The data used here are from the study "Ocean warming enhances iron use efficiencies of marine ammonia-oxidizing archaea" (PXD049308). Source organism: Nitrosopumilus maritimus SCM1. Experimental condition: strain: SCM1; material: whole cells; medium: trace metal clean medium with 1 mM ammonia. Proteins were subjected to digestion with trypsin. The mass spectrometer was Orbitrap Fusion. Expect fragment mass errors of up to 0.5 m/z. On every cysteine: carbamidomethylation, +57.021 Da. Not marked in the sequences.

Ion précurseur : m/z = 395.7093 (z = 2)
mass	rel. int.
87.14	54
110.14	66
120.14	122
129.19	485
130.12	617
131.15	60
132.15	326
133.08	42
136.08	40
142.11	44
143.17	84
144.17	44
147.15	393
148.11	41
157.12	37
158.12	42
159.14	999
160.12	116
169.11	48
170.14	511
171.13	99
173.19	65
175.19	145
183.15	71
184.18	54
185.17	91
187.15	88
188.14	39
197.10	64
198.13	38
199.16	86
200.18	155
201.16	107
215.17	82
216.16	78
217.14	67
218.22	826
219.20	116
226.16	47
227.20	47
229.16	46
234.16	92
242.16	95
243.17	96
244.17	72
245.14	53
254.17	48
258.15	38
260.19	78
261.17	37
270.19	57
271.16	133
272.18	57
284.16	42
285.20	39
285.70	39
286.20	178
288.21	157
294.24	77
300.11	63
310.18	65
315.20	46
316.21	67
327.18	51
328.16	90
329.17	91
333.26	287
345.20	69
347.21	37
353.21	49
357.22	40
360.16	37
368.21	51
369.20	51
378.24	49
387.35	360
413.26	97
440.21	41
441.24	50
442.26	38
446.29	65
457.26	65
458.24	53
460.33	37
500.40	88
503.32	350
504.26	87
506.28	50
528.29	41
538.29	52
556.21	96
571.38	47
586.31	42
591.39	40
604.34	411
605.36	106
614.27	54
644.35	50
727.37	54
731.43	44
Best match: WTGIDAK
Certainty: secure
Modifications: none; Chemical formula: C36H55N9O11; Monoisotopic mass: 789.4021 Da; Precursor error: +2.5 ppm; Explained intensity: 38%; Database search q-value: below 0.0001; From protein: Thermosome (Nmar_1577, A9A5Z5); Protein positions: 479-485; Protein's organism: Nitrosopumilus maritimus
Identified fragments:
- y1, 147.15
- y2, 218.22
- y3, 333.26
- y4, 446.29
- y5, 503.32
- y6, 604.34
- b2, 288.21
- b3, 345.20
- b6, 644.35
- y1-H2O, 129.19
- y1-NH3, 130.12
- y2-H2O, 200.18
- y3-H2O, 315.20
- y3-NH3, 316.21
- b2-H2O, 270.19
- b3-H2O, 327.18
- a2, 260.19
- y5 iso1, 504.26
- y6 iso1, 605.36